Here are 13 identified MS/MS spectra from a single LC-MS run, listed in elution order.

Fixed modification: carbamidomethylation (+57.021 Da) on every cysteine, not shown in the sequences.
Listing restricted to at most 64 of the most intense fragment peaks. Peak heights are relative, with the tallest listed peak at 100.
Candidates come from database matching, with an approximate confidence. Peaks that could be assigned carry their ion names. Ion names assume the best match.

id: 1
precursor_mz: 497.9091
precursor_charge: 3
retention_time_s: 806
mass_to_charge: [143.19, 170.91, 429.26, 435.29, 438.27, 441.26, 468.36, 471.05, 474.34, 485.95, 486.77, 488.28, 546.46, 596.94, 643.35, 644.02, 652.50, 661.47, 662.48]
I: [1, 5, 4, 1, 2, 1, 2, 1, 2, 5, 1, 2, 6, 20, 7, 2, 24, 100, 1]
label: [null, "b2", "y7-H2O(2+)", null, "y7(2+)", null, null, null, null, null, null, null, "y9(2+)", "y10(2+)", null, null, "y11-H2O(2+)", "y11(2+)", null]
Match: AVETTDTTHM(ox)TLR
Assignment confidence: 90%
Could also be: nothing close
Chemical formula: C60H102N18O24S; Precursor error: +1.3 ppm; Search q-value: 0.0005; Measured neutral mass: 1490.705 Da

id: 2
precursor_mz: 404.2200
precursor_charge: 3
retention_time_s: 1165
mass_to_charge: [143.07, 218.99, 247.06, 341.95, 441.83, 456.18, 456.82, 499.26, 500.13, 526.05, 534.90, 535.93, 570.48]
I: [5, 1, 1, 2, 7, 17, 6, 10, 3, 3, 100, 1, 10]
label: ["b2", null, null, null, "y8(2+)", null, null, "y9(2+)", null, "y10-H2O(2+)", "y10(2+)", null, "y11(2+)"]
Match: AAADAETLHALK
Assignment confidence: 90%
Could also be: nothing close
Chemical formula: C52H87N15O18; Precursor error: +2.3 ppm; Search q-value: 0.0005; Measured neutral mass: 1209.638 Da

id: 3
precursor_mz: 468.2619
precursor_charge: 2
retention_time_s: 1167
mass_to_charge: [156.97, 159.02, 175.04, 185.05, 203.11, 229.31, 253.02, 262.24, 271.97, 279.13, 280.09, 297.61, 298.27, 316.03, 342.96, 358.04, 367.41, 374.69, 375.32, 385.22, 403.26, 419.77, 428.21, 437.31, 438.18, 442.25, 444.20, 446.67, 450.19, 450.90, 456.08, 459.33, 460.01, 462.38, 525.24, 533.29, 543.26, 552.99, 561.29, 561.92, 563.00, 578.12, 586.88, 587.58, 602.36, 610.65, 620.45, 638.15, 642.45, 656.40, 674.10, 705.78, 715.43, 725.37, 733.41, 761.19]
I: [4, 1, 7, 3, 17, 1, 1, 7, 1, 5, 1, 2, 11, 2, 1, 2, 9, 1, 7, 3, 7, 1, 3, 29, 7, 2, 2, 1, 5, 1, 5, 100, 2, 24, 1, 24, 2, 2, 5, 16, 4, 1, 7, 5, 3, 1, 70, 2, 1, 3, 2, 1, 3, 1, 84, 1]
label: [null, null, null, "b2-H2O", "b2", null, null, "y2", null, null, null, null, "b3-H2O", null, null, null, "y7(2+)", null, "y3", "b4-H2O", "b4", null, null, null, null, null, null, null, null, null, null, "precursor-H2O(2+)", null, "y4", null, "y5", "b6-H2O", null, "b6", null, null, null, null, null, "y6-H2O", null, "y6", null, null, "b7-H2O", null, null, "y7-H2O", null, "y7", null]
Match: TTISASLSR
Assignment confidence: 99%
Could also be: nothing close
Chemical formula: C38H70N12O15; Precursor error: +0.9 ppm; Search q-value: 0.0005; Measured neutral mass: 934.509 Da

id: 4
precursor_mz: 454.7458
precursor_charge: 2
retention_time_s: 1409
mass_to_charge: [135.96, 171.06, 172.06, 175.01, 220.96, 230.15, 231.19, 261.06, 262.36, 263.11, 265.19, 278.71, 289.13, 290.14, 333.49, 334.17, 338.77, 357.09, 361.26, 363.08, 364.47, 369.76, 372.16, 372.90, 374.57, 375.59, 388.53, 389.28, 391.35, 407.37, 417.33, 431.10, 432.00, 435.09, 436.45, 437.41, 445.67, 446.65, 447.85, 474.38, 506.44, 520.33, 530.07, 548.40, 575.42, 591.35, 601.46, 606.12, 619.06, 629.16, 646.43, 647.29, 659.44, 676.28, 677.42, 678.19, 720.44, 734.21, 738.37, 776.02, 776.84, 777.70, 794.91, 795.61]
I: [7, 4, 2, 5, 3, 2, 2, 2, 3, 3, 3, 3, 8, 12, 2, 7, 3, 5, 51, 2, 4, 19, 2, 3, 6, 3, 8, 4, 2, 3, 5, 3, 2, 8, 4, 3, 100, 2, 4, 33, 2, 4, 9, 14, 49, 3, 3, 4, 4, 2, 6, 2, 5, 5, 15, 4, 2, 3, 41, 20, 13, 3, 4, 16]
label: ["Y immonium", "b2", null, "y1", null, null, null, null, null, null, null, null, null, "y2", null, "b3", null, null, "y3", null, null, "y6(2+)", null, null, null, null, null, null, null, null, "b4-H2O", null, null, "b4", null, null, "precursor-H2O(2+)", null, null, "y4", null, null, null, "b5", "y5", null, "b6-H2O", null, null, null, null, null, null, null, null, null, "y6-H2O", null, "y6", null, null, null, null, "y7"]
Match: LGYTLADR
Assignment confidence: 99%
Could also be: nothing close
Chemical formula: C40H65N11O13; Precursor error: +0.8 ppm; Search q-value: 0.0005; Measured neutral mass: 907.477 Da

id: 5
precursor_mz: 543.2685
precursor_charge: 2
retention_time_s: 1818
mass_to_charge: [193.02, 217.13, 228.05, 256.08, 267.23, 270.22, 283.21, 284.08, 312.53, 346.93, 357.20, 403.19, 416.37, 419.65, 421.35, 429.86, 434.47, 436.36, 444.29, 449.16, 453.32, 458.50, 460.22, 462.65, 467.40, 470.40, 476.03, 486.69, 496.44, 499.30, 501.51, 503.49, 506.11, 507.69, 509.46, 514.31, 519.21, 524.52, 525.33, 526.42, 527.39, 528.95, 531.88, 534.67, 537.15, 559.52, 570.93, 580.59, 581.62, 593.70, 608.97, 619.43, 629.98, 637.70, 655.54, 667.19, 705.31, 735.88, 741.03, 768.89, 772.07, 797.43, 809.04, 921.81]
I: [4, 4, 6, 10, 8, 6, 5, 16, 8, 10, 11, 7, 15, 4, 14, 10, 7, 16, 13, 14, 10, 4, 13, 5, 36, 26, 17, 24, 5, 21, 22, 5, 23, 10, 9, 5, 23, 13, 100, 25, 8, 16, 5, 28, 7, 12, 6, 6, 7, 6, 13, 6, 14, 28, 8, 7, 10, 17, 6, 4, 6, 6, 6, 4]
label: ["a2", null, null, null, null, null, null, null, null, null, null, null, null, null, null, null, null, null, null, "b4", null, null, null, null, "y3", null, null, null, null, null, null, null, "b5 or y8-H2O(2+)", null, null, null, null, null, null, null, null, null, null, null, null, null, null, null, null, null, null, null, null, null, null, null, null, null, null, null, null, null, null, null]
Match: GYDLGIEYR
Assignment confidence: 90%
Could also be: nothing close
Chemical formula: C49H72N12O16; Precursor error: +3.2 ppm; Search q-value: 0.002; Measured neutral mass: 1084.522 Da

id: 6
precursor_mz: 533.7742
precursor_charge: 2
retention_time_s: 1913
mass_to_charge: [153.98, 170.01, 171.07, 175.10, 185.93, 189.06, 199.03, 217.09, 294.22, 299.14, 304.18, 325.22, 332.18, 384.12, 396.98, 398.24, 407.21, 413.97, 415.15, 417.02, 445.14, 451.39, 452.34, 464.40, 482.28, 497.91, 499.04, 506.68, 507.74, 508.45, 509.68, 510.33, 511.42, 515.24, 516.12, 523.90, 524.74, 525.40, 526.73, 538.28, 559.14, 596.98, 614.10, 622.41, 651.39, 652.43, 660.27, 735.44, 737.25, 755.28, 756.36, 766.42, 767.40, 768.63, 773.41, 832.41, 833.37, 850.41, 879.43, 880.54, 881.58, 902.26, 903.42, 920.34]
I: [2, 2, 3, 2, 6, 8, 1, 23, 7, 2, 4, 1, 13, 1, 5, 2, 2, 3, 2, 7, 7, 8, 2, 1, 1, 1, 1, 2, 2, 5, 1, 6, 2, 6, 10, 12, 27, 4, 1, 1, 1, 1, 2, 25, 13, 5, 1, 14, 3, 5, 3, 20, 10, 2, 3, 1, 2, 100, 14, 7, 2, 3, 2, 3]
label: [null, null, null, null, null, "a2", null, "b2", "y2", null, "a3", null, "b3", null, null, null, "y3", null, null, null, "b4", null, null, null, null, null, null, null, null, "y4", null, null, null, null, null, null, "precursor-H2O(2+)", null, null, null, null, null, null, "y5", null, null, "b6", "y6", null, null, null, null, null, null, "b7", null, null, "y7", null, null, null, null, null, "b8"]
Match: SEDINTIFK
Assignment confidence: 99%
Could also be: nothing close
Chemical formula: C47H75N11O17; Precursor error: -0.4 ppm; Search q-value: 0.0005; Measured neutral mass: 1065.534 Da

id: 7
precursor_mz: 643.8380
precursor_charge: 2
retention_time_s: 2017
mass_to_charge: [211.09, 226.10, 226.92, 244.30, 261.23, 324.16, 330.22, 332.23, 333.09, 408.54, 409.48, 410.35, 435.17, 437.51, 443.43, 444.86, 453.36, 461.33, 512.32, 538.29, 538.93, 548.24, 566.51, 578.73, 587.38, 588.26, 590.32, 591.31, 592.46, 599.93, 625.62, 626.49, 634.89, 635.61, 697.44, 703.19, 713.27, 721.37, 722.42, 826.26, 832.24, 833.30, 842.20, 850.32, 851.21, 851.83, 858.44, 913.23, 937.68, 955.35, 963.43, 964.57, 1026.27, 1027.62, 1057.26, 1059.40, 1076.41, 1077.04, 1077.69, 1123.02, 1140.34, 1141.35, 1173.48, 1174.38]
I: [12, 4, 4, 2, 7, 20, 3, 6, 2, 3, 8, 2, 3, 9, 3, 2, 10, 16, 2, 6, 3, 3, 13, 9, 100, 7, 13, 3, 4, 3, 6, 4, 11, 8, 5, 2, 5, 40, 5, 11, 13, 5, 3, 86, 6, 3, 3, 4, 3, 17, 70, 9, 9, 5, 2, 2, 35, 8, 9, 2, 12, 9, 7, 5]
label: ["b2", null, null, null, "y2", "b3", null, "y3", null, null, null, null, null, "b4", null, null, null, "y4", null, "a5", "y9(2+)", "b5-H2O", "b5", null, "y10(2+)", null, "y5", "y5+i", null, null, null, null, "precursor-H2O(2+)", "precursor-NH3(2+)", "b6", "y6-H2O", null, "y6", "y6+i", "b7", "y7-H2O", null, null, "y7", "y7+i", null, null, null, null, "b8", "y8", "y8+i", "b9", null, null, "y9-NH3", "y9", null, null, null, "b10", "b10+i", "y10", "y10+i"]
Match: LPLIEMEEANK
Assignment confidence: 99%
Could also be: nothing close
Chemical formula: C56H95N13O19S; Precursor error: +2.1 ppm; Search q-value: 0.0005; Measured neutral mass: 1285.661 Da

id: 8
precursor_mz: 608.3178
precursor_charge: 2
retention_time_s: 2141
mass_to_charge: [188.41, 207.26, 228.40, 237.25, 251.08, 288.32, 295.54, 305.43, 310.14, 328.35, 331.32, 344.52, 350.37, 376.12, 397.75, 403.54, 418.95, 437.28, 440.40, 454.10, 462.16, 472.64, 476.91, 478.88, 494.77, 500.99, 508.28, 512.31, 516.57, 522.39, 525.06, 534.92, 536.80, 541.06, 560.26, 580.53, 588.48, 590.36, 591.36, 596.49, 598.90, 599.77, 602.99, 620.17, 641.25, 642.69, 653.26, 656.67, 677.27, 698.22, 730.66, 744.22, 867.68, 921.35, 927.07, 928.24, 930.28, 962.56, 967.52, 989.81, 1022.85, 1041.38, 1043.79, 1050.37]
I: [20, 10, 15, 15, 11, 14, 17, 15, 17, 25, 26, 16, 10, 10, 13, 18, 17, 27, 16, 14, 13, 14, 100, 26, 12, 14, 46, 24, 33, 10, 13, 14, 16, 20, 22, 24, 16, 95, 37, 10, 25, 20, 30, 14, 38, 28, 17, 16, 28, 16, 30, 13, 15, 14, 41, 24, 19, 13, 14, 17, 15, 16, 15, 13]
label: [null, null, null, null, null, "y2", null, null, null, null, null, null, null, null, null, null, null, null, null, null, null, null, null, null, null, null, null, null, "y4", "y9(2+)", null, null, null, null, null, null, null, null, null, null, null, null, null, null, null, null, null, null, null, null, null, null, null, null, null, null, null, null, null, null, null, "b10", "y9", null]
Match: DGIDAEVIDLR
Assignment confidence: 90%
Could also be: nothing close
Chemical formula: C51H86N14O20; Precursor error: +5.6 ppm; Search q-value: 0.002; Measured neutral mass: 1214.621 Da

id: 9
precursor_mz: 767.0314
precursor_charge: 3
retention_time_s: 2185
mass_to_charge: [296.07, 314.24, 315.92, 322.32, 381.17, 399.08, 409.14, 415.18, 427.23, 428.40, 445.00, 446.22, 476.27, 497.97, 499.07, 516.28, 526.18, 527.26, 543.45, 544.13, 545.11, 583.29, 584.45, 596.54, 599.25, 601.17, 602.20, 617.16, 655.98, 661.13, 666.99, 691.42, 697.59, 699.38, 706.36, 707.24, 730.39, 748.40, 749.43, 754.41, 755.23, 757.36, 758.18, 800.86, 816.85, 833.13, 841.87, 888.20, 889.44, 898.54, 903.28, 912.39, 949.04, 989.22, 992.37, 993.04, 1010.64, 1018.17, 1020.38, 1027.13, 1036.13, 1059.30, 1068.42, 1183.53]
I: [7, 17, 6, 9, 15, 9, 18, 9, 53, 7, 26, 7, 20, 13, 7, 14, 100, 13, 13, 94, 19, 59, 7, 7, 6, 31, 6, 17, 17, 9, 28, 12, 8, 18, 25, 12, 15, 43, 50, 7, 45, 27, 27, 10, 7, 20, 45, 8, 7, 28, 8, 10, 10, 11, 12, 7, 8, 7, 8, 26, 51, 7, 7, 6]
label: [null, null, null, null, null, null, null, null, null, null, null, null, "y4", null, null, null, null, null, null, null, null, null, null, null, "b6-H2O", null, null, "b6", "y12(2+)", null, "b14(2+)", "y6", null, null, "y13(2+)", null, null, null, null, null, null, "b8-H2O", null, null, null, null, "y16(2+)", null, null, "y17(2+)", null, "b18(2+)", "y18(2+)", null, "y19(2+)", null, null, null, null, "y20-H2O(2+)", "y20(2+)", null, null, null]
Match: DISSTIGTLTGSAQEM(ox)SQSQNK
Assignment confidence: 90%
Could also be: nothing close
Chemical formula: C91H155N27O40S; Precursor error: +3.4 ppm; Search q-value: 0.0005; Measured neutral mass: 2298.072 Da

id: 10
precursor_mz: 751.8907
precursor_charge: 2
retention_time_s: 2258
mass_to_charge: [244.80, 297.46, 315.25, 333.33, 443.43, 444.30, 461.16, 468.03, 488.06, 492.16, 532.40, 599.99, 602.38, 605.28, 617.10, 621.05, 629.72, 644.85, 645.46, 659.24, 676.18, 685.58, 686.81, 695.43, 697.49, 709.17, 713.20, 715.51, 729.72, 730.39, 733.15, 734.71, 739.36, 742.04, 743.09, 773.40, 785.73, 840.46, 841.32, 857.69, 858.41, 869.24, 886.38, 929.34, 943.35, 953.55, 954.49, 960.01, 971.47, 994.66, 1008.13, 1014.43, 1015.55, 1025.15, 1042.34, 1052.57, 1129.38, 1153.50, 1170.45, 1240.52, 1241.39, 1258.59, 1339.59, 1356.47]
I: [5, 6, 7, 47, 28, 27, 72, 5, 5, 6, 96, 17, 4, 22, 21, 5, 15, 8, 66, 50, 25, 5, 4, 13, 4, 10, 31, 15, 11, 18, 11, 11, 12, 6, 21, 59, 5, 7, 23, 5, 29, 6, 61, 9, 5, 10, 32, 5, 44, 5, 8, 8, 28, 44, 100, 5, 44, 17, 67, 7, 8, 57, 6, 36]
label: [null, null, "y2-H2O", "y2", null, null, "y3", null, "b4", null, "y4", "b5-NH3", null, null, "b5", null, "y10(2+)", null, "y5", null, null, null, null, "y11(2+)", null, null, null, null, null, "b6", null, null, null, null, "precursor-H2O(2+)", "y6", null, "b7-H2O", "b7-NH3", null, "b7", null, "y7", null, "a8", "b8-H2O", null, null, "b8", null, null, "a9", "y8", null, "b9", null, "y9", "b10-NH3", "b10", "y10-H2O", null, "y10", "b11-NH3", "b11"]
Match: IMENELQLAQWK
Assignment confidence: 99%
Could also be: nothing close
Chemical formula: C67H107N17O20S; Precursor error: +4.6 ppm; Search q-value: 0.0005; Measured neutral mass: 1501.767 Da

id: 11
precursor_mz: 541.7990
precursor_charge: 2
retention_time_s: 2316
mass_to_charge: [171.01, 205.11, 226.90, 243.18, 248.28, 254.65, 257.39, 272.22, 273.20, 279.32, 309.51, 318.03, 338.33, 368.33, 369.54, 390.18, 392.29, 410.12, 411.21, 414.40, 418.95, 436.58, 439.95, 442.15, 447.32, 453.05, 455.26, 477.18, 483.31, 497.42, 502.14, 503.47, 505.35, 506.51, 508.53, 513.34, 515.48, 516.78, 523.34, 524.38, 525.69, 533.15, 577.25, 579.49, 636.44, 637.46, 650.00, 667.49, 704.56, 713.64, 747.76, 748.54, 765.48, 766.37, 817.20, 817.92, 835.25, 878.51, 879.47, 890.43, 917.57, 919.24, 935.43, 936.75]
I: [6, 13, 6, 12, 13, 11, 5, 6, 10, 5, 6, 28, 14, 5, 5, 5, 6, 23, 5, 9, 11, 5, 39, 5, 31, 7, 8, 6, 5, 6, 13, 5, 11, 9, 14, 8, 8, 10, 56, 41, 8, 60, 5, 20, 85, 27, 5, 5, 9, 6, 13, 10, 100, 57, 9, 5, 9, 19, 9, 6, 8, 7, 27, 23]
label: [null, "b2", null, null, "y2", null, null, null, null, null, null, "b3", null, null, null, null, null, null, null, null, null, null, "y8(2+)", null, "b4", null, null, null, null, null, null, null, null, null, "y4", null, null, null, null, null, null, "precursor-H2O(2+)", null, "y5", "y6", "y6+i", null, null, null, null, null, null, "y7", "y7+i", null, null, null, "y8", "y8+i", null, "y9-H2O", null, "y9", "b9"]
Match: FGLEGAFITK
Assignment confidence: 99%
Could also be: nothing close
Chemical formula: C52H79N11O14; Precursor error: +2.4 ppm; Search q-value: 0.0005; Measured neutral mass: 1081.583 Da

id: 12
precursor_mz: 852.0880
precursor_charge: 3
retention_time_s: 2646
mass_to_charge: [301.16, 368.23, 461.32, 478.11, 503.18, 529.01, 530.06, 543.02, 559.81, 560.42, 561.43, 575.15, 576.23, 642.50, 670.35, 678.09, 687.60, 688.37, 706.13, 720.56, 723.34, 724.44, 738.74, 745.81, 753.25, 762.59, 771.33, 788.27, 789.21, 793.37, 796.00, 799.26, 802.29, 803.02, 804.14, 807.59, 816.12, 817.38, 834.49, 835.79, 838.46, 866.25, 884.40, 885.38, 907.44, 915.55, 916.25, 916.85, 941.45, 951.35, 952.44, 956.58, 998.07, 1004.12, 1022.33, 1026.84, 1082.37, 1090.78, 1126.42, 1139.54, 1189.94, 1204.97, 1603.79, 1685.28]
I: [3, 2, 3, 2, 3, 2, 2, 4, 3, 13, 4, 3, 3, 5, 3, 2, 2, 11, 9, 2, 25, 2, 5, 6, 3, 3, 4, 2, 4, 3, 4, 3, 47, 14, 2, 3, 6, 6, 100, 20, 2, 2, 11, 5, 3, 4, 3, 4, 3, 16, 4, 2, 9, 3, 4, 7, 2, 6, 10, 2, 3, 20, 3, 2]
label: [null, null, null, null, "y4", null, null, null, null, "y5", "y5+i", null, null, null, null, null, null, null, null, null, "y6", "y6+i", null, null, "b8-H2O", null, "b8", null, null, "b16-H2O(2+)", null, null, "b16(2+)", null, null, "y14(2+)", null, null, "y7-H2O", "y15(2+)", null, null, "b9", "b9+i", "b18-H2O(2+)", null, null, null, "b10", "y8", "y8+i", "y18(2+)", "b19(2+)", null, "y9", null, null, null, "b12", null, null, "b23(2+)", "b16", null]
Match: LIEGTEGALGNAYDQAVEYGENLK
Assignment confidence: 90%
Could also be: nothing close
Chemical formula: C111H172N28O41; Precursor error: +7.3 ppm; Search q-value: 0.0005; Measured neutral mass: 2553.242 Da

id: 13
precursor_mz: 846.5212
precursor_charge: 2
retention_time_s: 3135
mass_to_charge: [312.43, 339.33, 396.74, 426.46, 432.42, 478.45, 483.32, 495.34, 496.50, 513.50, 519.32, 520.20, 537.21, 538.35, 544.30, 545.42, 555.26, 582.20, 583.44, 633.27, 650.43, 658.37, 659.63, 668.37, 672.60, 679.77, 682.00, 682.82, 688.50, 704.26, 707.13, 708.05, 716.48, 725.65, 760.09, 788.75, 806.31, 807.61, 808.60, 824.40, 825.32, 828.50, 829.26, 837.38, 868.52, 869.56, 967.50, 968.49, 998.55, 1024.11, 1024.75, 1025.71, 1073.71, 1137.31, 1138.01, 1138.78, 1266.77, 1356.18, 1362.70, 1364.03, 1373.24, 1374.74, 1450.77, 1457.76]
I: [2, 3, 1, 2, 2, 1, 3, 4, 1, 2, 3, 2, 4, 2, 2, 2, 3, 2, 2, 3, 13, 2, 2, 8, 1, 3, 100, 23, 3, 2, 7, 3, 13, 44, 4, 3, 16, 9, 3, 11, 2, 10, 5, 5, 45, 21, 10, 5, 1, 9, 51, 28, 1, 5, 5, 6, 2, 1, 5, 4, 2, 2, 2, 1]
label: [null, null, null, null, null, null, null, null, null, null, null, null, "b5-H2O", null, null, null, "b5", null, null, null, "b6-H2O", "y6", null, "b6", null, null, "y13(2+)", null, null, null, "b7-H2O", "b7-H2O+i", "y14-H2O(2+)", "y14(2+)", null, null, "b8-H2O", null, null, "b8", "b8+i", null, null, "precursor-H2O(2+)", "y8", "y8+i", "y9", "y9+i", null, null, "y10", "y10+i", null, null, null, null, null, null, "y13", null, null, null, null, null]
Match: ELSPQLGVPIILLTAK
Assignment confidence: 99%
Could also be: nothing close
Chemical formula: C79H138N18O22; Precursor error: +2.7 ppm; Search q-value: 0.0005; Measured neutral mass: 1691.028 Da

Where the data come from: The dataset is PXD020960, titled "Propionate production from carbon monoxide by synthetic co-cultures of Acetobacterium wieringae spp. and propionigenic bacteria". The study covers Acetobacterium wieringae and Anaerotignum neopropionicum DSM 3847. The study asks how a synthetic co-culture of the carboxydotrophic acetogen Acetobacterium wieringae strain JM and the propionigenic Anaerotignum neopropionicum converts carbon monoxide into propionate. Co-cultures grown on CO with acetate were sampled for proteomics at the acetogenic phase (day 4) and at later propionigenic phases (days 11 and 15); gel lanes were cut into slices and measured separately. Sample details: strain: Acetobacterium wieringae strain JM + Anaerotignum neopropionicum DSM 3847; material: cell pellet; treatment: carbon monoxide with 20 mM acetate; medium: basal medium with 1 mM formate, 0.1 g/L yeast extract, 20 mM acetate, CO/N2/CO2 (50:30:20) headspace; time: day 15; extract: SDS lysate, in-gel trypsin digest; fraction: gel slice 3. Digestion of the proteins employed trypsin. The fragmentation method was CID, and the measurements were made on LTQ Orbitrap. MS2 resolution: low (0.5 m/z tolerance).